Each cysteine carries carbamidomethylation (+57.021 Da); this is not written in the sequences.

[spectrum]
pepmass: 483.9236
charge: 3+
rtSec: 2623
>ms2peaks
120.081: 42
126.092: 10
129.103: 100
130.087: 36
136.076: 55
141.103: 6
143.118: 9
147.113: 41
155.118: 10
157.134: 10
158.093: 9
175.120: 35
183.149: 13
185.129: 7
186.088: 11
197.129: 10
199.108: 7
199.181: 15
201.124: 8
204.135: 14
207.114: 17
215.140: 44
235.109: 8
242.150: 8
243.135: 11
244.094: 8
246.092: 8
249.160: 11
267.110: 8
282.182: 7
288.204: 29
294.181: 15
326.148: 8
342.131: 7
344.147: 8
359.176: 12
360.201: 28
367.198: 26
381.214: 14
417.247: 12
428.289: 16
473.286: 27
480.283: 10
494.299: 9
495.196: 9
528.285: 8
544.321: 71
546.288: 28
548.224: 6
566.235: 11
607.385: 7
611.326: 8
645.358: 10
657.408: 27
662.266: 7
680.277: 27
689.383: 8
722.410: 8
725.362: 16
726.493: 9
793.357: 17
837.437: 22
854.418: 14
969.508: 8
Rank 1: EHNNANILAIGQR [high, 99%]
PTMs: none
Elemental formula: C60H100N22O20
Monoisotopic mass: 1448.7484 Da
Measured neutral mass: 1448.749 Da
Peak identities:
158.093  y1-NH3
175.120  y1
242.150  internal-AIG
267.110  b2
360.201  y3
473.286  y4
495.196  b4
544.321  y5
548.224  b5-H2O
566.235  b5
657.408  y6
662.266  b6-H2O
680.277  b6
793.357  b7
Further peaks fit a co-eluting peptide: KDDILSFK (2+, m/z 483.27): y1 147.113, y2 294.181, y3 381.214, y4 494.299, y5 607.385, y6 722.410, y7 837.437

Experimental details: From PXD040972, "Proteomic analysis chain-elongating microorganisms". Conditions of this sample: organism: Clostridium kluyveri-dominated enrichment culture; material: cell pellet; medium: mineral medium. Cleaved with trypsin. The fragmentation method was HCD, and the measurements were made on Q Exactive.